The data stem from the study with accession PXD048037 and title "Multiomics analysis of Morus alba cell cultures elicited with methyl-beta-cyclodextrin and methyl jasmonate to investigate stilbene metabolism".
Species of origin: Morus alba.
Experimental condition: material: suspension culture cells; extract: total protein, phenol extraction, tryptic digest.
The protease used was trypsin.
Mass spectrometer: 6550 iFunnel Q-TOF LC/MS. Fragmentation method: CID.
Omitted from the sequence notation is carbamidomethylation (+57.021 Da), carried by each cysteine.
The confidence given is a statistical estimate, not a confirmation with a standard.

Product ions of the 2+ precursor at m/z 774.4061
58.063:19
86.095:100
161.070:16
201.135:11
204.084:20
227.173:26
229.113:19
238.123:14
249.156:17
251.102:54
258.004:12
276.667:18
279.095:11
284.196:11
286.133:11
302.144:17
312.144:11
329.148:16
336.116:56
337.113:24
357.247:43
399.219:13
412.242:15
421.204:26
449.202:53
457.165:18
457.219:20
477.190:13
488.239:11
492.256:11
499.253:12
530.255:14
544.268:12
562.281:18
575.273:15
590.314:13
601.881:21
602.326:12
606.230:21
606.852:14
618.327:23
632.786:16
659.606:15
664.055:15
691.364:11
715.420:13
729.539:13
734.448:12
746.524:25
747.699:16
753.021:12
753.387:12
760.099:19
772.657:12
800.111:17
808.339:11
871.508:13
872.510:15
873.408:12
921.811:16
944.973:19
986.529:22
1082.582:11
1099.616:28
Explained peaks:
357.247  y3 +PLK
602.326  y5 +MN
715.420  y6 +I
871.508  y8 +GV
986.529  y9 +D
1099.616  y10 +I
606.852  y11^2+ +L
279.095  b2 +DY
336.116  b3 +G
449.202  b4 +L
562.281  b5 +I
1082.582  y10-NH3
544.268  b5-H2O
251.102  a2
421.204  a4
284.196  internal-GLI
399.219  internal-GLID
86.095  immonium L/I
Possible peptides:
#1 DYGLIDGVIMNPLK (very likely, 90%)
Formula: C70H114N16O21S
Calculated monoisotopic mass: 1546.8065 Da
Precursor error: -5.7 ppm
Matched intensity: 41%
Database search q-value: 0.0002
Source protein: ATP-dependent Clp protease proteolytic subunit (L484_009738, W9QCW7)
Observed mass: 1546.798 Da
Order not shown by the fragments: D1-Y2, G7-V8, M10-N11, P12-K14